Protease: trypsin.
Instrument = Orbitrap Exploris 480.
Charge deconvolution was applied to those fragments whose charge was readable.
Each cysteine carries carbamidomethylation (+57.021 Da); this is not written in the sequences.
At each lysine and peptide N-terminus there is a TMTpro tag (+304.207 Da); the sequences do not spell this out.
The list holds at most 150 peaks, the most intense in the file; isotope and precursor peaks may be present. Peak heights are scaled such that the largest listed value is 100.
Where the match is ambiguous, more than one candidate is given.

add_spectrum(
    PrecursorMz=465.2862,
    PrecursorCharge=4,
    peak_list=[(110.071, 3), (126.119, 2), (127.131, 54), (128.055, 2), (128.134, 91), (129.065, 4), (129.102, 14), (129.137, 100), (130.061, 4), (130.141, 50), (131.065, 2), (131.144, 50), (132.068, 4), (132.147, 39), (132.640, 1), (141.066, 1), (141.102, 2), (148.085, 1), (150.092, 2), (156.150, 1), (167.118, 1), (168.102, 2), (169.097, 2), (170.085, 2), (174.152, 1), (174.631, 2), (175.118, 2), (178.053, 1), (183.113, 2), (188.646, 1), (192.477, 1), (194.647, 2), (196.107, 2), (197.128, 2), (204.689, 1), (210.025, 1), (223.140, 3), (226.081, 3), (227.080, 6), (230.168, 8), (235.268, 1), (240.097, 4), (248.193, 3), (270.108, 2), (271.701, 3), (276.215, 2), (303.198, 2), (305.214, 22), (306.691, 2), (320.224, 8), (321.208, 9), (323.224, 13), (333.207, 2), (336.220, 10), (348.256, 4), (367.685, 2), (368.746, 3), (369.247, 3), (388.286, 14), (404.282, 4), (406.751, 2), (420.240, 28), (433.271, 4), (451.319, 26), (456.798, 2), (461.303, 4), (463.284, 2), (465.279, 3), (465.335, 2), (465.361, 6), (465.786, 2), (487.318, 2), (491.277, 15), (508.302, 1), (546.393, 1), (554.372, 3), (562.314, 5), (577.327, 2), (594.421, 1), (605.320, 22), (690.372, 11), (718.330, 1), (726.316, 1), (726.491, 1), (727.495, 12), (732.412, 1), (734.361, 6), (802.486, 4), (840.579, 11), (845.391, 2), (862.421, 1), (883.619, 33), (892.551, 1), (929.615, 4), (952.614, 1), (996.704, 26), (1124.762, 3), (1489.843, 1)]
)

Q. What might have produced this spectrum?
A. DANEQLKK
Match confidence: 0.99
Next best: none close

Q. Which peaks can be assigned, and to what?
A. 126.119 [reporter ion], 127.131 [reporter ion], 128.134 [reporter ion], 129.137 [reporter ion], 130.141 [reporter ion], 131.144 [reporter ion], 132.147 [reporter ion], 305.214 [tag ion], 420.240 [b1], 451.319 [y1], 463.284 [a2], 491.277 [b2], 546.393 [internal LK], 554.372 [y4-NH3++], 577.327 [a3], 605.320 [b3], 734.361 [b4], 845.391 [b5-NH3], 862.421 [b5], 883.619 [y2], 996.704 [y3], 1124.762 [y4]

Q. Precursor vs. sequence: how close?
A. From the calculated m/z, 465.2858, an error of +0.8 ppm follows.